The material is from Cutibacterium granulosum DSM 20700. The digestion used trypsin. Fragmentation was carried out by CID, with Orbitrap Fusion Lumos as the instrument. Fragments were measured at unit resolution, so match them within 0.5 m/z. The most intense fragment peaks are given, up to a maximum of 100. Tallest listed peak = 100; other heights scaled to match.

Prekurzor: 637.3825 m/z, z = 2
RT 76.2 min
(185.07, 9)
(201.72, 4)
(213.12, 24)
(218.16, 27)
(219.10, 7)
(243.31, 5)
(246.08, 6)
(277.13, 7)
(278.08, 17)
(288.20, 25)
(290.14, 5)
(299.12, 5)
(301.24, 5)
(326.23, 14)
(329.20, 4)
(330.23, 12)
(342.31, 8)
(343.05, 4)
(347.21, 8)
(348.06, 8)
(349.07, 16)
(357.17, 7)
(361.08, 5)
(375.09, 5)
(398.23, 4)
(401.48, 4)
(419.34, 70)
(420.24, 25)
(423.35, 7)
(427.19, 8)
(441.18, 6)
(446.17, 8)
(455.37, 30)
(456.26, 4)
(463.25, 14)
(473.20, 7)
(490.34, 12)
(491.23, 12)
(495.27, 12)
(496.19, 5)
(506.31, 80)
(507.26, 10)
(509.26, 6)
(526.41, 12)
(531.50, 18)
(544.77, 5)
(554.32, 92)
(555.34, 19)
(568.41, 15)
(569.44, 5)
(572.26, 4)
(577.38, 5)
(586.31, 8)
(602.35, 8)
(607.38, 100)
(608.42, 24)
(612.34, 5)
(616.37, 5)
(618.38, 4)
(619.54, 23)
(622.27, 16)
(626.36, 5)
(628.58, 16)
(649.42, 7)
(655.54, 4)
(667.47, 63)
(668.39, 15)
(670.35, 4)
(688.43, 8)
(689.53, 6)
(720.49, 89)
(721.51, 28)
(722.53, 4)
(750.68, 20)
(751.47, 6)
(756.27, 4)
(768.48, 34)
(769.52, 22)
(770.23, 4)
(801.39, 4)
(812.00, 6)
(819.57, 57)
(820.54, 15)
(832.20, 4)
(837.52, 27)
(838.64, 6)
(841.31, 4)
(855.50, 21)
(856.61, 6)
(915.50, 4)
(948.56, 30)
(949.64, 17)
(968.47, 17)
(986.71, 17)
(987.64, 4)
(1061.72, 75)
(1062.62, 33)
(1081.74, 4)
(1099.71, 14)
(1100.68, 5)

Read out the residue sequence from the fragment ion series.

Precursor (2+) at m/z 637.3825: neutral mass 1272.750 Da.

Take water plus a proton (19.018) as the start and read the y series from the C-terminus:
y2 288.20: +269.18 = tentatively L/I + R, order unknown
y3 419.34: +131.14 = M
y4 506.31: +86.97 = S
y5 607.38: +101.07 = T
y6 720.49: +113.11 = L/I
y7 819.57: +99.08 = V
y8 948.56: +128.99 = E
y9 1061.72: +113.16 = L/I
MH+ - last y ion: 212.04 = tentatively D + P, or L/I + V, order unknown

b ladder, starting at 1.007 for a proton, read from the N-terminus:
b2 213.12: +212.11 = tentatively D + P, or L/I + V, order unknown
b3 326.23: +113.11 = L/I
b4 455.37: +129.14 = E
b5 554.32: +98.95 = V
b6 667.47: +113.15 = L/I
b7 768.48: +101.01 = T
b8 855.50: +87.02 = S
b9 986.71: +131.21 = M
b10 1099.71: +113.00 = L/I
Subtract the last b ion from the whole peptide (MH+, less water): 156.04 = R

Reading, N- to C-terminus: <212.11>LEVLTSMLR (unresolved stretches are given as masses). Each L may be isoleucine.

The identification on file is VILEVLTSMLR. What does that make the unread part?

212.11: VI, 212.152 by calculation
Calculated mass 1272.748 Da; observed 1272.750 Da.

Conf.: confident
Explained peaks:
  213.12 b2
  288.20 y2
  326.23 b3
  419.34 y3
  420.24 y3+i
  455.37 b4
  456.26 b4+i
  506.31 y4
  507.26 y4+i
  526.41 a5
  531.50 y9²⁺
  554.32 b5
  555.34 b5+i
  607.38 y5
  608.42 y5+i
  628.58 prec-H2O²⁺
  649.42 b6-H2O
  667.47 b6
  668.39 b6+i
  720.49 y6
  721.51 y6+i
  768.48 b7
  769.52 b7+i
  819.57 y7
  820.54 y7+i
  837.52 b8-H2O
  838.64 b8-H2O+i
  855.50 b8
  856.61 b8+i
  948.56 y8
  949.64 y8+i
  986.71 b9
  987.64 b9+i
  1061.72 y9
  1062.62 y9+i
  1081.74 b10-H2O
  1099.71 b10
  1100.68 b10+i